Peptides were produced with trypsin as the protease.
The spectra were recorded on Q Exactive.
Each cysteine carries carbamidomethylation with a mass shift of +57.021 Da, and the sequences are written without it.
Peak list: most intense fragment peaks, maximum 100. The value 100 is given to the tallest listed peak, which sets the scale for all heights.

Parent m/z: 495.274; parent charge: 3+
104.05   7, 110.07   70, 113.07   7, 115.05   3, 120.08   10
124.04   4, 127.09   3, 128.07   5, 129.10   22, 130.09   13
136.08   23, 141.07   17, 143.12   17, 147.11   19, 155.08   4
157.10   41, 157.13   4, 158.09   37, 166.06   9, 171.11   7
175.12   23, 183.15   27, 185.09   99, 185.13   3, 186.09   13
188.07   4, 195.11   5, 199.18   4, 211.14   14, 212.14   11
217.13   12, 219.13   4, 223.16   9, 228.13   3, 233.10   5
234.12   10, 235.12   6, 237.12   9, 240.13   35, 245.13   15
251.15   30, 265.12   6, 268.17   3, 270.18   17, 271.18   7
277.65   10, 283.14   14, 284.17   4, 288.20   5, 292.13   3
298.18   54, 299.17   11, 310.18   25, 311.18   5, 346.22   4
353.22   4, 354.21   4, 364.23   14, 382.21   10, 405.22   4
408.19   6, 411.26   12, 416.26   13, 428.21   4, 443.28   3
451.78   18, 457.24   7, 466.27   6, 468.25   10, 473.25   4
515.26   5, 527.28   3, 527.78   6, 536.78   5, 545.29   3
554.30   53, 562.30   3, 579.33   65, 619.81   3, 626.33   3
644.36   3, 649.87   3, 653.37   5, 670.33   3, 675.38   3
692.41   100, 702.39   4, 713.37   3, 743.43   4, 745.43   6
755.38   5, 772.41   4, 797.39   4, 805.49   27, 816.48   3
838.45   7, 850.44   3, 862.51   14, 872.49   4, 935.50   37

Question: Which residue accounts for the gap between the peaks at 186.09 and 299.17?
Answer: The gap amounts to 113.08; the matching residue is leucine or isoleucine (L/I) at residue mass 113.08.

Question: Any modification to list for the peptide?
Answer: No, nothing to report.

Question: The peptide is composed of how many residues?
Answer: 13 residues in total.

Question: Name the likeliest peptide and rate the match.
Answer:
* NALLHPGQVPFYK [99%]

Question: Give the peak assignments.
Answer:
110.07 H immonium
554.30 y4
158.09 a2
935.50 y8
310.18 y2
136.08 Y immonium
129.10 y1-18
147.11 y1
283.14 PGQ internal
364.23 LLH internal
130.09 y1-17
186.09 b2
299.17 b3
277.65 y4^2
468.25 y8^2
382.21 PGQV internal
120.08 F immonium
838.45 y7
457.24 y3
271.18 a3
408.19 PFY internal
536.78 y9^2
653.37 y5
649.87 y11^2
626.33 PGQVPF internal
Looks chimeric with: AVEAGVITSGIMHACVVHK [z=4] - b2 171.11, y2 284.17, b5 428.21, b6 527.28, y6 713.37, y7 850.44